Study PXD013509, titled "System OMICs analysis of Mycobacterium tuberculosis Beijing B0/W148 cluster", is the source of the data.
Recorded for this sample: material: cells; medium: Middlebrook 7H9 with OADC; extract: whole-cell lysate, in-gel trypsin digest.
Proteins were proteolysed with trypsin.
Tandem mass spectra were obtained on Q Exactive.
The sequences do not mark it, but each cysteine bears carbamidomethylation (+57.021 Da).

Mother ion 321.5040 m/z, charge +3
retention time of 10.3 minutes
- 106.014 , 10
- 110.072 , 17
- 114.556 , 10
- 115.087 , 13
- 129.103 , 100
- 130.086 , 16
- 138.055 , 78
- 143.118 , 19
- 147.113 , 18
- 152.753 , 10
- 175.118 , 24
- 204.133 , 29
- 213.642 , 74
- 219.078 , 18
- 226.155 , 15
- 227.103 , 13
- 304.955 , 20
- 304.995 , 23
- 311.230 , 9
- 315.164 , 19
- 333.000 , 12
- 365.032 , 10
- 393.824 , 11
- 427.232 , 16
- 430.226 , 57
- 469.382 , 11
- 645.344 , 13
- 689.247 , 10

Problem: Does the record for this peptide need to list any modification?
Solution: Yes: oxidation on M2.

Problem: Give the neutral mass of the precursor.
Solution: From (m/z − 1.00728) × 3 we get 961.490 Da.

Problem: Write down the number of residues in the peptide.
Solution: Its length is 9 residues.

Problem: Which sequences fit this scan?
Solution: {"AM(+15.99)VSKPEGK": 0.99}

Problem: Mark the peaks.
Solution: 129.103 = y1-H2O, 130.086 = y1-NH3, 147.113 = y1, 204.133 = y2, 219.078 = b2, 315.164 = y3-H2O, 430.226 = y4, 645.344 = y6

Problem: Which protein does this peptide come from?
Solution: Cytochrome c oxidase subunit 2 (ctaC, P9WP69), residues 188 to 196.

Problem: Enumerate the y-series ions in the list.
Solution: y1, y2, y4 and y6.

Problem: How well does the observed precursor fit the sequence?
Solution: The m/z should be 321.5040 in theory, so the error is -0.1 ppm.

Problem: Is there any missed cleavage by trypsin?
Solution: Missed sites: 0.